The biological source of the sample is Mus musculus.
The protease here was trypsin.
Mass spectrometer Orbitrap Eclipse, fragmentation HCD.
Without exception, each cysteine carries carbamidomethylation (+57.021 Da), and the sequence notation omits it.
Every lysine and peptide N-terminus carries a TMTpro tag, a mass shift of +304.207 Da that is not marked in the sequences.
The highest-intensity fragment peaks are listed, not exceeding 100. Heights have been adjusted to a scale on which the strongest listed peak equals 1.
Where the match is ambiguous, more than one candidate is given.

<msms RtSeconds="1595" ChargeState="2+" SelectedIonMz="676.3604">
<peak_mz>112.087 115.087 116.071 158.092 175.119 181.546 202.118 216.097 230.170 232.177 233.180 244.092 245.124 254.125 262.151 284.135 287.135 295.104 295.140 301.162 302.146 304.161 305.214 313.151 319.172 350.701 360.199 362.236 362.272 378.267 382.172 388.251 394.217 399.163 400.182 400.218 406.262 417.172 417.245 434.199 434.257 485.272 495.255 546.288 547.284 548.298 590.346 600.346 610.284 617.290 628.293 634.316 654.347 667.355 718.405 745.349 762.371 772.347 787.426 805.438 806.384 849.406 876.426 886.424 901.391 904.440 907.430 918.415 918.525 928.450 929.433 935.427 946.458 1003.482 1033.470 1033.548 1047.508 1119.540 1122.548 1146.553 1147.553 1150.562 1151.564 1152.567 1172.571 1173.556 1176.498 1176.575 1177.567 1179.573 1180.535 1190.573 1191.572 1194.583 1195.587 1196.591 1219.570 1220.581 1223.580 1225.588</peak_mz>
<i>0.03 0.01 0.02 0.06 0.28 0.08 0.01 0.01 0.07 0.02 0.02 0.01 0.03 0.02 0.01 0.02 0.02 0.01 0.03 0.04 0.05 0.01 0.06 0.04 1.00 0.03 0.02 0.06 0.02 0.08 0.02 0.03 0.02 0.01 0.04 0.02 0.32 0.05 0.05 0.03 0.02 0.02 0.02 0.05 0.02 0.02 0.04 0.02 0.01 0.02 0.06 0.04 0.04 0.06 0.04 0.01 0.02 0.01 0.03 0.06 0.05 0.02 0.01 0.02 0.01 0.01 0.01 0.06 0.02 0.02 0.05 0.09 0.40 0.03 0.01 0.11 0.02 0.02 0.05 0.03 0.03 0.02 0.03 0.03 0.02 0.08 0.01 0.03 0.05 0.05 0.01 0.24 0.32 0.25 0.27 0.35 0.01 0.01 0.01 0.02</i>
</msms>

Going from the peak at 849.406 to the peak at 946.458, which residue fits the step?
They sit 97.052 apart, and that matches proline (P) (residue mass 97.053).

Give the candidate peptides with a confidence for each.
  TPSQSLDGSR [0.99]

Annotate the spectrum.
175.12 [y1]; 262.15 [y2]; 319.17 [y3]; 434.20 [y4]; 547.28 [y5]; 634.32 [y6]; 762.37 [y7]; 849.41 [y8]; 946.46 [y9]; 406.26 [b1]; 590.35 [b3]; 718.41 [b4]; 805.44 [b5]; 918.53 [b6]; 1033.55 [b7]; 158.09 [y1-NH3]; 245.12 [y2-NH3]; 301.16 [y3-H2O]; 302.15 [y3-NH3]; 417.17 [y4-NH3]; 617.29 [y6-NH3]; 745.35 [y7-NH3]; 928.45 [y9-H2O]; 929.43 [y9-NH3]; 787.43 [b5-H2O]; 378.27 [a1]; 667.36 [prec-H2O++]; 216.10 [internal SQ]; 295.14 [internal PSQ-H2O]; 313.15 [internal PSQ]; 400.18 [internal PSQS]; 628.29 [internal PSQSLD]; 112.09 [Imm-R-NH3]; 305.21 [cleaved tag]

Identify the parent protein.
BTB/POZ domain-containing protein KCTD12 (Kctd12, Q6WVG3), residues 198 to 207.

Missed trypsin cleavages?
None were missed.